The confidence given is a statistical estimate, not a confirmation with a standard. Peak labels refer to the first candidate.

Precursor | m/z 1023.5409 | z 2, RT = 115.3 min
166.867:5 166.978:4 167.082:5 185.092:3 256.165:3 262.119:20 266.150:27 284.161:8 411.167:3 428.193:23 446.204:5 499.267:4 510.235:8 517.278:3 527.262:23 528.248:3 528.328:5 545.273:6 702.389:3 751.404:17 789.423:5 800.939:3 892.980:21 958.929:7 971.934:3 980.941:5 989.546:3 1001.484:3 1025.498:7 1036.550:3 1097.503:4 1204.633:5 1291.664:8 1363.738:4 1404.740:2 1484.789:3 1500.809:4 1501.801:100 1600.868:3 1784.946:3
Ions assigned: 528.328 y4+, 702.389 y6+ +SS, 789.423 y7+ +S, 989.546 y9+ +SL, 1204.633 y11+ +SQ, 1291.664 y12+ +S, 1404.740 y13+ +L, 1501.801 y14+ +P, 751.404 y14++, 1600.868 y15+ +V, 800.939 y15++, 1784.946 y17+ +PS, 892.980 y17++, 262.119 b2+ +FN, 446.204 b4+ +PS, 545.273 b5+ +V, 428.193 b4-H2O+, 527.262 b5-H2O+, 528.248 b5-NH3+, 517.278 a5+, 167.082 int PS-H2O, 185.092 int PS, 266.150 int PSV-H2O, 284.161 int PSV
Leading candidate: FNPSVPLSSQSLSSSPYLK[Label:13C(6)15N(2)] (confidence 99%)
PTMs: a heavy SILAC label on K19 | Calculated monoisotopic mass: 2045.0561 Da | Explained intensity: 81% | Backbone bonds with an ion: 10 of 18 | Protein match: Abnormal oocyte (ao, Q9VKM4) | Residues: 429-447 | Protein's organism: Drosophila melanogaster | Observed mass: 2045.067 Da | Order taken from the database: F1-N2, P3-S4, S9-Q10, S11-L12, P16-K19

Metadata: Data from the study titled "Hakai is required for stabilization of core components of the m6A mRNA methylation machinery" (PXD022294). Organism: Drosophila melanogaster. Experimental condition: strain: S2R+; material: cells; silac mix: Hakai knockdown (heavy) vs lacZ control knockdown (light), forward. Protein digestion was performed with trypsin. Which instrument and fragmentation? Q Exactive Plus and HCD.